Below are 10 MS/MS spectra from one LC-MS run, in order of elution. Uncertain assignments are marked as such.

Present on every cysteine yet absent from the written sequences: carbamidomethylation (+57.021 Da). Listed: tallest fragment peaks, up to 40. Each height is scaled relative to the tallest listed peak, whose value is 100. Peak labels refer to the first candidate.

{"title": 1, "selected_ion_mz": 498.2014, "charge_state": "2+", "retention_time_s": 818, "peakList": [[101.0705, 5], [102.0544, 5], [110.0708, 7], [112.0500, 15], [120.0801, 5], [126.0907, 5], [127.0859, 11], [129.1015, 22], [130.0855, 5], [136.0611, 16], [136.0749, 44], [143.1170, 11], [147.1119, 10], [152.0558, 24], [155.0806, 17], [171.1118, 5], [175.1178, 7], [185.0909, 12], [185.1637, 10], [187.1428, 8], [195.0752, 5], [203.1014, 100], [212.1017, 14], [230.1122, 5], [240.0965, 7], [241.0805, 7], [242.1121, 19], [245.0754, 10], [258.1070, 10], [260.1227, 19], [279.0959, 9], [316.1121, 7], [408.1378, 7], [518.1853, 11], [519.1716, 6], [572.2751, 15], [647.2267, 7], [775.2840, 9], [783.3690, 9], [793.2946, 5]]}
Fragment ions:
- y2, 203.1014
- y3, 260.1227
- b2, 258.1070
- b7, 793.2946
- y2-H2O, 185.0909
- y3-H2O, 242.1121
- b2-H2O, 240.0965
- b2-NH3, 241.0805
- b4-H2O, 518.1853
- b4-NH3, 519.1716
- b5-H2O, 647.2267
- b7-H2O, 775.2840
- a1, 101.0705
- a2, 230.1122
- GP-CO internal, 127.0859
- GP internal, 155.0806
- DE internal, 245.0754
- YD internal, 279.0959
- DEA internal, 316.1121
- EYD internal, 408.1378
- E immonium, 102.0544
- Y immonium, 136.0749
Ranked matches: {"QEYDEAGPS": "moderate"}
Measured neutral mass: 994.388 Da

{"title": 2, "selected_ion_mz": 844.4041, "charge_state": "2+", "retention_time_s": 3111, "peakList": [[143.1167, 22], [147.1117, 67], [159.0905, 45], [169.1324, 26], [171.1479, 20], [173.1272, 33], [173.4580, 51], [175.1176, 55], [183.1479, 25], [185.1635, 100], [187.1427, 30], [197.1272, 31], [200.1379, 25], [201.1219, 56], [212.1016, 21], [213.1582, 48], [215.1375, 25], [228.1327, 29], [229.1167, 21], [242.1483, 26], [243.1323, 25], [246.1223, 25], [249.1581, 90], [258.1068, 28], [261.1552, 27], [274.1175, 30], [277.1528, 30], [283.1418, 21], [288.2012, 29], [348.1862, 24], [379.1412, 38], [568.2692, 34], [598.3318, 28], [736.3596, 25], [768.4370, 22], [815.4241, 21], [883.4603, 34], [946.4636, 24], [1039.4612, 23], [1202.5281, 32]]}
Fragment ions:
- y1, 147.1117
- y2, 261.1552
- y3, 348.1862
- y5, 568.2692
- y9, 1039.4612
- y10, 1202.5281
- b2, 213.1582
- a2, 185.1635
- W immonium, 159.0905
Ranked matches: {"LVSWYDNELGYSNK": "moderate"}
Measured neutral mass: 1686.794 Da

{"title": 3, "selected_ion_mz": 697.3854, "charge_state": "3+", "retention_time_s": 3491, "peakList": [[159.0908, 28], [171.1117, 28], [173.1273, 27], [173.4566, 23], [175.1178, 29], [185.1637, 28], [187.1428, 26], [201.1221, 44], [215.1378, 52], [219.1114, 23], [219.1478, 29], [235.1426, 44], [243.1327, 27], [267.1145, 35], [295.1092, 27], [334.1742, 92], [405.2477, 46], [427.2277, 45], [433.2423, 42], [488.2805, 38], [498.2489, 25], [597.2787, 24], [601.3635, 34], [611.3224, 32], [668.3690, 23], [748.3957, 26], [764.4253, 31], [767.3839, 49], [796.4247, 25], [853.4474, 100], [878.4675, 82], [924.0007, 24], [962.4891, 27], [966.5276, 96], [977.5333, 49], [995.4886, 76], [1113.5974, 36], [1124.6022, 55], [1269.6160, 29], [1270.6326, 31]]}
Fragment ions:
- y4, 488.2805
- y5, 601.3635
- y6, 764.4253
- y7, 878.4675
- y8, 977.5333
- y9, 1124.6022
- b6, 668.3690
- b7, 796.4247
- b8, 853.4474
- b8^2+, 427.2277
- b9, 966.5276
- b10, 1113.5974
- b3-H2O^2+, 175.1178
- GI internal, 171.1117
Ranked matches: {"LRPETAQGIFVNYLNVQK": "very strong"}
Modified residues: none
Calculated mass: 2089.1320 Da
Share of listed intensity explained: 42%
Measured neutral mass: 2089.134 Da

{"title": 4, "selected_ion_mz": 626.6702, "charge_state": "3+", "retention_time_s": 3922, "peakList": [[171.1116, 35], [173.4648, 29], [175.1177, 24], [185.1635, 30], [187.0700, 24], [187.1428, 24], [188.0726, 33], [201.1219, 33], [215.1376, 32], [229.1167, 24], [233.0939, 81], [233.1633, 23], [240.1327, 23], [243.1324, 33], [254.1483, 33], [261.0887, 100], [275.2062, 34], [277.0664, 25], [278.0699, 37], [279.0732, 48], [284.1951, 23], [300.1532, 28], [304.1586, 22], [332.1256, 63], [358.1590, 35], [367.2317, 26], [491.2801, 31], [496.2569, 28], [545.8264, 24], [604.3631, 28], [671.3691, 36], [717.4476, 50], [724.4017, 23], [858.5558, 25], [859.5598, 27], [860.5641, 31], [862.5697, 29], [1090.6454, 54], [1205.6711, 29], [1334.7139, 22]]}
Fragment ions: none made
Ranked matches: unassigned
Measured neutral mass: 1876.989 Da

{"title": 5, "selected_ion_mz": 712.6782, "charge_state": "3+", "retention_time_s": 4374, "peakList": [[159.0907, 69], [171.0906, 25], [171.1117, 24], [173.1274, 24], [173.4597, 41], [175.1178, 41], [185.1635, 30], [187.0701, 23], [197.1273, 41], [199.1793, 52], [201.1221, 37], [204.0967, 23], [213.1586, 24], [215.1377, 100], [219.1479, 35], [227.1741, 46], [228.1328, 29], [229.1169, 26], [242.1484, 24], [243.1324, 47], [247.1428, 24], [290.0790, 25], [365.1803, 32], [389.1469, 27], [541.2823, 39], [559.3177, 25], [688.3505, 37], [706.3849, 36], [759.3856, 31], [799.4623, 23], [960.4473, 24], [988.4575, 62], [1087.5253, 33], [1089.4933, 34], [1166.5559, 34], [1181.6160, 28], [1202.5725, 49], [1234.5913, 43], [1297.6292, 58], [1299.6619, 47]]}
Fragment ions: none made
Ranked matches: no confident match
Measured neutral mass: 2135.013 Da

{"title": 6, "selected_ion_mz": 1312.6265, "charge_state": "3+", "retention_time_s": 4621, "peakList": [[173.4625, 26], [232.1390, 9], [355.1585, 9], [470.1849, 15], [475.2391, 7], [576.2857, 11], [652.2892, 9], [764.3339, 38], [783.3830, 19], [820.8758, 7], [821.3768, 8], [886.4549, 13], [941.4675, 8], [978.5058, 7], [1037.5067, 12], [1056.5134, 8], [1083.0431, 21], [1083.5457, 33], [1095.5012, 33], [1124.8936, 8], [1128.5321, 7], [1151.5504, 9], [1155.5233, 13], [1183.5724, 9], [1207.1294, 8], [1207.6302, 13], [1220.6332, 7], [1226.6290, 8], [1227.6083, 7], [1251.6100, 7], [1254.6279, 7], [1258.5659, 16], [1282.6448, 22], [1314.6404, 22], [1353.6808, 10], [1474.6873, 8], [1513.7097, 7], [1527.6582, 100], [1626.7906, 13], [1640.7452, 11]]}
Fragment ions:
- y2, 232.1390
- y4, 475.2391
- y5, 576.2857
- y9, 1095.5012
- y10, 1258.5659
- y13, 1527.6582
- y13^2+, 764.3339
- y14, 1640.7452
- y14^2+, 820.8758
- y20^2+, 1155.5233
- b11, 1183.5724
- b12, 1282.6448
- b13, 1353.6808
- b14, 1513.7097
- b15, 1626.7906
- b10-H2O, 1037.5067
- PEQ internal, 355.1585
- PEQD internal, 470.1849
- y14^2+ 13C, 821.3768
Ranked matches: {"AEPVELSDTIQVACIPEQDSLLPGDYPCYVTGWGR": "strong"}
Modified residues: only the fixed ones
Calculated mass: 3934.8394 Da
Share of listed intensity explained: 58%
Measured neutral mass: 3934.858 Da

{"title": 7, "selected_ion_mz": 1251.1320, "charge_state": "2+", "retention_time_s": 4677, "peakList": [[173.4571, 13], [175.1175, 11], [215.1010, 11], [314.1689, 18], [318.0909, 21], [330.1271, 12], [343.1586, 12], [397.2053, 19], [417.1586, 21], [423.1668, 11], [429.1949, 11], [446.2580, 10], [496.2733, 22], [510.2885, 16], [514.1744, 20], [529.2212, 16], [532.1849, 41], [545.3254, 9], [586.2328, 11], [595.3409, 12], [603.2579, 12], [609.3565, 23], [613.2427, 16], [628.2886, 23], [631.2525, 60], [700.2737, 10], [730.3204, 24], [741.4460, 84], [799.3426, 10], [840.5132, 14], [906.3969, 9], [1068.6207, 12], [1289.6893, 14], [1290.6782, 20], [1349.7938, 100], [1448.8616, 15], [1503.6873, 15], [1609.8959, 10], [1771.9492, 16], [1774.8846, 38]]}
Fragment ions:
- y1, 175.1175
- y10, 1289.6893
- y14, 1774.8846
- b7, 628.2886
Ranked matches: {"VVGGEDAVPN[Deamidated]SWPWQVSLQYLR": "very weak", "VVGGEDAVPNSWPWQ[Deamidated]VSLQYLR": "very weak", "VVGGEDAVPNSWPWQVSLQ[Deamidated]YLR": "very weak"}
Same sequence; the site is what is uncertain.
Measured neutral mass: 2500.249 Da

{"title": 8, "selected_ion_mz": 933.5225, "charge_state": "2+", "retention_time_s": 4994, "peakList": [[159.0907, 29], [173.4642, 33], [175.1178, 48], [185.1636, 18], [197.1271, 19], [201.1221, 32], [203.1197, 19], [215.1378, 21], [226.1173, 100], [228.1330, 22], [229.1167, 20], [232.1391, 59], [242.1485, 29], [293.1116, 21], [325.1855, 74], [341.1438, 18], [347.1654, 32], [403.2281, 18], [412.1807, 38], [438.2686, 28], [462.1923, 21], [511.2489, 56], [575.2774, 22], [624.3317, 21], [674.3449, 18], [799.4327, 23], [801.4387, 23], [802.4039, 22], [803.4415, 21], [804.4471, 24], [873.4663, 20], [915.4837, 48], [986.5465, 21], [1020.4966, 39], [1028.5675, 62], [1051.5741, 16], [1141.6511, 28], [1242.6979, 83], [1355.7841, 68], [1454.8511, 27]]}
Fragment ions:
- y1, 175.1178
- y2, 232.1391
- y3, 347.1654
- y4, 462.1923
- y5, 575.2774
- y6, 674.3449
- y7, 802.4039
- y8, 915.4837
- y9, 1028.5675
- y10, 1141.6511
- y11, 1242.6979
- y12, 1355.7841
- y13, 1454.8511
- b4, 412.1807
- b5, 511.2489
- b6, 624.3317
- IT-H2O internal, 197.1271
- LD-CO internal, 201.1221
- IT internal, 215.1378
- PQ internal, 226.1173
- QV internal, 228.1330
- LD internal, 229.1167
- LQ internal, 242.1485
- PQV internal, 325.1855
- N[Deamidated]PQ internal, 341.1438
- PQVI internal, 438.2686
Ranked matches: {"AN[Deamidated]PQVITLLLQVLDDGR": "moderate", "ANPQ[Deamidated]VITLLLQVLDDGR": "very weak"}
Same sequence; the site is what is uncertain.
Measured neutral mass: 1865.030 Da

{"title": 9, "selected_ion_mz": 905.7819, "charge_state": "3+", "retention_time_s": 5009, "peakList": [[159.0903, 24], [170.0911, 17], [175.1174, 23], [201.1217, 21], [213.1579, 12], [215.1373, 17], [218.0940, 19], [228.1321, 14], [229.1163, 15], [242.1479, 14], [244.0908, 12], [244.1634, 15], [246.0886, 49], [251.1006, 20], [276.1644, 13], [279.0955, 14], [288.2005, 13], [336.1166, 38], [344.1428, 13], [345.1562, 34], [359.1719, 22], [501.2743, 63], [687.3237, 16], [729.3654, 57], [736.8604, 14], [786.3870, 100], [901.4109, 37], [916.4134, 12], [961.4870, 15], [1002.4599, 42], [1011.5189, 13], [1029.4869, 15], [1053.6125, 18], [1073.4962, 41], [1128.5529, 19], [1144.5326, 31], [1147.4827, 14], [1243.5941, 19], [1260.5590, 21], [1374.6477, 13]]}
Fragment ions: none made
Ranked matches: unknown
Measured neutral mass: 2714.324 Da

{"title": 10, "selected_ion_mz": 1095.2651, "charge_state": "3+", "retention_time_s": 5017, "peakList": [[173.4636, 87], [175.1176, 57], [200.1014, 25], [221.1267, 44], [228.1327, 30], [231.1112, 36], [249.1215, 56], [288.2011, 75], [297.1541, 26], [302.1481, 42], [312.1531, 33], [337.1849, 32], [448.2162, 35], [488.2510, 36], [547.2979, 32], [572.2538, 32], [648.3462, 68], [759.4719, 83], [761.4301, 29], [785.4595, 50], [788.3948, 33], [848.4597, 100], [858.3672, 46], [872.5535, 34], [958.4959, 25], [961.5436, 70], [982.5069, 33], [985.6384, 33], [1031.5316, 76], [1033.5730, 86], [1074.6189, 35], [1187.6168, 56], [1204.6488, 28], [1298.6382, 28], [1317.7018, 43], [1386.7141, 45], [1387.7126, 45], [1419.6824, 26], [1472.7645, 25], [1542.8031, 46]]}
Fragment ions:
- y1, 175.1176
- y4, 547.2979
- y5, 648.3462
- y6, 761.4301
- y7, 848.4597
- y8, 961.5436
- y9, 1074.6189
- y11, 1317.7018
- b2, 249.1215
- b9, 1033.5730
- b2-H2O, 231.1112
- a2, 221.1267
- LTCL internal, 488.2510
Ranked matches: {"TFPPQVHLLPPPSEELALNELLSLTCLVR": "strong"}
Modified residues: only the fixed ones
Calculated mass: 3282.7686 Da
Share of listed intensity explained: 38%
Measured neutral mass: 3282.773 Da

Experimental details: Benchmarking of proteomic stable isotope probing: peptides from E. coli grown with defined 13C enrichment (2%, 5%, 50%) were spiked into mouse fecal microbiome peptides at 10:1 or 100:1 ratios, in triplicate. The aim was to assess detection and atom% quantification of labeled peptides in a complex community background. Sample conditions: organism: mouse gut microbiome with Escherichia coli spike-in; material: feces peptides spiked with E. coli peptides; treatment: 13C-labeled E. coli peptide spike-in; dose: 50 atom% 13C. Peptides were generated by digestion with trypsin. Spectra were recorded on Orbitrap Fusion using HCD fragmentation.